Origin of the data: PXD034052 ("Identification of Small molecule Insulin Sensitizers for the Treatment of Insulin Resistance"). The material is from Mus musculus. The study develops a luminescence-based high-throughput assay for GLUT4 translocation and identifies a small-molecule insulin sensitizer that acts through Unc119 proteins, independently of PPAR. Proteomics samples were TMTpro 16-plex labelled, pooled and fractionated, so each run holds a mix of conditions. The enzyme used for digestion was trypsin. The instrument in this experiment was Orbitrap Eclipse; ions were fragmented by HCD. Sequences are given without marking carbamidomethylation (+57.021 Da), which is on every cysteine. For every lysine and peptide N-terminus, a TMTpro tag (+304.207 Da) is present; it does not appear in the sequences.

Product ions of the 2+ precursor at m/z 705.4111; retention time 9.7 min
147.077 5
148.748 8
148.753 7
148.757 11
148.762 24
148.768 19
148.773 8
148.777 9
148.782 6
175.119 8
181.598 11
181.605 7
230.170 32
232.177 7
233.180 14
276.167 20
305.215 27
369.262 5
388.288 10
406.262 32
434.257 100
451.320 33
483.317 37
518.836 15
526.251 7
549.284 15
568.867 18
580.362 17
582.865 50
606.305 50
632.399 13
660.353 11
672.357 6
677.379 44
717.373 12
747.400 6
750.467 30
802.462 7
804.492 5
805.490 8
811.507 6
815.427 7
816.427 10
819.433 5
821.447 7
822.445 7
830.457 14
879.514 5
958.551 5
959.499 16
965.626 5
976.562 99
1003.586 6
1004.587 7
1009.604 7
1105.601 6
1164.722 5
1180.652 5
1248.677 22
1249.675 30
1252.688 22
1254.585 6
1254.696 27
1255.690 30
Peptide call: EPEGLEK (0.90); alternatively EPEGIEK (0.05)
Mass alone cannot separate the I and L versions.
Monoisotopic mass: 1408.8059 Da; Explained intensity: 37%; Bonds covered: 6 of 6; Peptide ends: one end was not made by the enzyme
Marked peaks for the leading candidate: {"cleaved tag": 305.215, "a1": 406.262, "b1": 434.257, "y1": 451.320, "int(PEGLE)": 526.251, "y2": 580.362, "b3": 660.353, "b4": 717.373, "y4": 750.467, "a5": 802.462, "b5": 830.457, "y5": 879.514, "y6-H2O": 958.551, "b6": 959.499, "y6": 976.562}